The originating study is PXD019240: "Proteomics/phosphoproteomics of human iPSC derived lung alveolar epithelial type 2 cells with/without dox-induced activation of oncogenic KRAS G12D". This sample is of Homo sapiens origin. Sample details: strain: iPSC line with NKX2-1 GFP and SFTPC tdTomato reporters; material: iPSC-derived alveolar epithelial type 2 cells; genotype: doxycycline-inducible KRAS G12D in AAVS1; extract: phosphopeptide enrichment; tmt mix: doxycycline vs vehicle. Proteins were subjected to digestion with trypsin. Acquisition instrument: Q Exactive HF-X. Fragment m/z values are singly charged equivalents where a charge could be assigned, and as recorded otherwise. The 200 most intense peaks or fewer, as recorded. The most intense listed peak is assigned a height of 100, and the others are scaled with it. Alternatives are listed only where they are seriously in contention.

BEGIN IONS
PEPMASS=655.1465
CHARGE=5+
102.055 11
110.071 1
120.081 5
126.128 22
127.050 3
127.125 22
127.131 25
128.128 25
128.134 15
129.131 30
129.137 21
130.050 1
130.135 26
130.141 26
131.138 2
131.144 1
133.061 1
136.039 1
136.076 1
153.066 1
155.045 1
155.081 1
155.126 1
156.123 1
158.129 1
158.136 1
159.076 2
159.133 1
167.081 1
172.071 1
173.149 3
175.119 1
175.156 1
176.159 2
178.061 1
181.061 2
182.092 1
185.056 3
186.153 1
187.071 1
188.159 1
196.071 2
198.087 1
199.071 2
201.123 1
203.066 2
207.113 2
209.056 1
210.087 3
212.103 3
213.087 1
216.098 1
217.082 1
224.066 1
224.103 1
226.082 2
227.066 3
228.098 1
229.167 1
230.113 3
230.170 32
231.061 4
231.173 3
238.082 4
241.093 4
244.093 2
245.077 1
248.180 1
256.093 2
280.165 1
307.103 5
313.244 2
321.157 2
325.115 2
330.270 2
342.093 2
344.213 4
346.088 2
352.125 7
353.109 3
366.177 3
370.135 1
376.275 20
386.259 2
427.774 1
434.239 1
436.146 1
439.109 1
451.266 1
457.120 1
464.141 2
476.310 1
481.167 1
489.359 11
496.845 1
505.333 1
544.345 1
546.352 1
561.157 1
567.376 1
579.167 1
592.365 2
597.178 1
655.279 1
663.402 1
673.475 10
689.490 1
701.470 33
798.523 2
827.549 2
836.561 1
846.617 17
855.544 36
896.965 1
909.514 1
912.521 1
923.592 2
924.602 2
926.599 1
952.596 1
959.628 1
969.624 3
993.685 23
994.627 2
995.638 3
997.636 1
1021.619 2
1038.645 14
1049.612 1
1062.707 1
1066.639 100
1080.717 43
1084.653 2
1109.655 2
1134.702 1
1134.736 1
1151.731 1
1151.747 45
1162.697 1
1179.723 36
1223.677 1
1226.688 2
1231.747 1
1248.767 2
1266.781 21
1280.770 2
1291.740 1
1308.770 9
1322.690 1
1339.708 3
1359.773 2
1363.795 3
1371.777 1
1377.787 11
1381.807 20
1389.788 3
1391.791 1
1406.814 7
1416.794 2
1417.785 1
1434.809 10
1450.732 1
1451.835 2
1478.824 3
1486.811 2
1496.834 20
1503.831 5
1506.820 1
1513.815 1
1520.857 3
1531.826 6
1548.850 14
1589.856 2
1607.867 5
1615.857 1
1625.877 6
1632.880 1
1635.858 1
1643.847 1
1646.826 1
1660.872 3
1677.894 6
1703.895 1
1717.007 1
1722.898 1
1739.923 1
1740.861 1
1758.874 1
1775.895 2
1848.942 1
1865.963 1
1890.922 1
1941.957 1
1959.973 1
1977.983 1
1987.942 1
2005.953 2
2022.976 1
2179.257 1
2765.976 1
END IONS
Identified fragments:
m/z 376.275: y(1)
m/z 489.359: y(2)
m/z 846.617: y(3)
m/z 993.685: y(4)
m/z 1080.717: y(5)
m/z 1151.747: y(6)
m/z 1266.781: y(7)
m/z 1381.807: y(8)
m/z 1496.834: y(9)
m/z 1625.877: y(10)
m/z 1739.923: y(11)
m/z 344.213: b(1)
m/z 701.470: b(2)
m/z 798.523: b(3)
m/z 855.544: b(4)
m/z 952.596: b(5)
m/z 1066.639: b(6)
m/z 1179.723: b(7)
m/z 1308.770: b(8)
m/z 1646.826: b(11)
m/z 1062.707: y(5)-H2O
m/z 1134.736: y(6)-NH3
m/z 567.376: y(6)-H2O²⁺
m/z 1248.767: y(7)-H2O
m/z 1363.795: y(8)-H2O
m/z 1478.824: y(9)-H2O
m/z 1607.867: y(10)-H2O
m/z 1722.898: y(11)-NH3
m/z 1865.963: y(13)-H3PO4
m/z 1049.612: b(6)-NH3
m/z 1162.697: b(7)-NH3
m/z 1291.740: b(8)-NH3
m/z 1377.787: b(9)-H3PO4
m/z 1434.809: b(10)-H3PO4
m/z 1548.850: b(11)-H3PO4
m/z 1677.894: b(12)-H3PO4
m/z 896.965: b(13)-H3PO4²⁺
m/z 2022.976: b(15)-H3PO4
m/z 673.475: a(2)
m/z 827.549: a(4)
m/z 924.602: a(5)
m/z 1038.645: a(6)
m/z 1151.731: a(7)
m/z 1280.770: a(8)
m/z 155.081: int. PG
m/z 159.076: int. AS
m/z 172.071: int. GN
m/z 187.071: int. DA
m/z 203.066: int. DD-CO
m/z 212.103: int. PN
m/z 216.098: int. NE-CO
m/z 217.082: int. ED-CO
m/z 226.082: int. NE-H2O
m/z 227.066: int. ED-H2O
m/z 231.061: int. DD
m/z 244.093: int. NE
m/z 245.077: int. ED
m/z 346.088: int. DDD
m/z 366.177: int. PGPN
m/z 505.333: int. FK(+229.16)
m/z 592.365: int. SFK(+229.16)
m/z 663.402: int. ASFK(+229.16)
m/z 102.055: immonium E
m/z 120.081: immonium F
m/z 230.170: intact tag
m/z 126.128: reporter
m/z 127.125: reporter
m/z 127.131: reporter
m/z 128.128: reporter
m/z 128.134: reporter
m/z 129.131: reporter
m/z 129.137: reporter
m/z 130.135: reporter
m/z 130.141: reporter
m/z 131.138: reporter
m/z 131.144: reporter
m/z 231.173: intact tag 13C
Best candidate: (+229.16)-NK(+229.16)PGPNIES(+79.97)GNEDDDASFK(+229.16)IK(+229.16) [confident]
Modifications: a TMT 6/10/11-plex tag on the N-terminus, a TMT 6/10/11-plex tag on K2, phosphorylation on S9, a TMT 6/10/11-plex tag on K19 and a TMT 6/10/11-plex tag on K21; Mass error: +0.5 ppm; Explained intensity: 81%; Source protein: Eukaryotic translation initiation factor 5B (EIF5B, O60841); Residues: 206-226; Neutral mass: 3270.696 Da; Order taken from the database: S9-G10